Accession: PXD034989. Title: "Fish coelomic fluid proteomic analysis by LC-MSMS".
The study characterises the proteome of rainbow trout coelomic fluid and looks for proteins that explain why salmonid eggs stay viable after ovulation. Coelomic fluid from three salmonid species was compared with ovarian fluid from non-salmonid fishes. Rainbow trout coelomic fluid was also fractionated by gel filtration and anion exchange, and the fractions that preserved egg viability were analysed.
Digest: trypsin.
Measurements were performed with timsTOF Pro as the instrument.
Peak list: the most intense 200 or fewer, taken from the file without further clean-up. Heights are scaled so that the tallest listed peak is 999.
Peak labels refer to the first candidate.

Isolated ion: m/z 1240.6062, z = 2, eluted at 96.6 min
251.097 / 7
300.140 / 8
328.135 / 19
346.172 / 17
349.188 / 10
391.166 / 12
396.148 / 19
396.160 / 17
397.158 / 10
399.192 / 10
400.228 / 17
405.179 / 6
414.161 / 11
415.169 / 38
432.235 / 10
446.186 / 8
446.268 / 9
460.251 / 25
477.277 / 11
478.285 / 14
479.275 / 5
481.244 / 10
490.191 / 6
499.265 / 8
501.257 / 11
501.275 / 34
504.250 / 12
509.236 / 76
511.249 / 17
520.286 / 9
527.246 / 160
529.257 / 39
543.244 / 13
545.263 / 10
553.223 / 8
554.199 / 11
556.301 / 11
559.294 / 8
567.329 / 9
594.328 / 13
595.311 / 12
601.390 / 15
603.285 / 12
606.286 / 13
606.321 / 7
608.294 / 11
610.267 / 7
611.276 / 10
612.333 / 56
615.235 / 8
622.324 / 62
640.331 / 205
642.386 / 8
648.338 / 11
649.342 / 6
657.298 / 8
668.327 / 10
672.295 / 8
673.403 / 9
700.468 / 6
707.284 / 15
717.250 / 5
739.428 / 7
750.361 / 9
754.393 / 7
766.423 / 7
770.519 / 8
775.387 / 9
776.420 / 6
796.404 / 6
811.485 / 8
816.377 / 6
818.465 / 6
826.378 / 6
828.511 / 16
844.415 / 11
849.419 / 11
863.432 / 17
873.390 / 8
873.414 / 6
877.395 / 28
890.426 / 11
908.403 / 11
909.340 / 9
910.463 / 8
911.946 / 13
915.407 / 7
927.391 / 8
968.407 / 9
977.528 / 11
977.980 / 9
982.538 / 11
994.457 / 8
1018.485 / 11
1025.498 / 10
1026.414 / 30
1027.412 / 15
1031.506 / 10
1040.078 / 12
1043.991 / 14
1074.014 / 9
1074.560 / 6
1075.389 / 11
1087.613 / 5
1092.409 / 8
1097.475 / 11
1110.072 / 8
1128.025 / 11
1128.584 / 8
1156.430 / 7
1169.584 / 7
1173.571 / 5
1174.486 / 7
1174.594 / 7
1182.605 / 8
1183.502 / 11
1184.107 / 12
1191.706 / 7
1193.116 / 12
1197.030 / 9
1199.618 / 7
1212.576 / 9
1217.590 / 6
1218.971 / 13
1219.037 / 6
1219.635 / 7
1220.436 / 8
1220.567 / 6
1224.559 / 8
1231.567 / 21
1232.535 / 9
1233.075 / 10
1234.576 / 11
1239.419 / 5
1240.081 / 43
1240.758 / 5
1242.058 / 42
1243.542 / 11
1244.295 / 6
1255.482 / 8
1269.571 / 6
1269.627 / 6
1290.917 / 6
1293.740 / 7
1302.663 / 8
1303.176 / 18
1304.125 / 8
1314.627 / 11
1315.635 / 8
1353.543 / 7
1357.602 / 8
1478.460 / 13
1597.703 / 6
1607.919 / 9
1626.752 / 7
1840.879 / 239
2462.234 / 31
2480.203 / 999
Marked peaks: 346.172: internal FTP, 396.148: b3-18, 400.228: y3, 414.161: b3, 501.275: y4, 509.236: b4-18, 527.246: b4, 529.257: internal PGSSSL, 612.333: a5, 622.324: b5-18, 640.331: b5, 648.338: y5, 649.342: y5+i, 863.432: b8-18, 1025.498: y8, 1269.627: b12, 1840.879: y16, 2480.203: precursor
Call: YYSLIPGSSSLTWTEFFTPQR
ID confidence: 90%
Chemical formula: C117H166N26O34; Monoisotopic mass: 2479.2060 Da; Mass error: -3.3 ppm; Backbone bonds with an ion: 8 of 20; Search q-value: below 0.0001; Observed mass: 2479.198 Da; Order not fixed by the main ion series: Y1-S3, P6-T12, T14-F16, P19-R21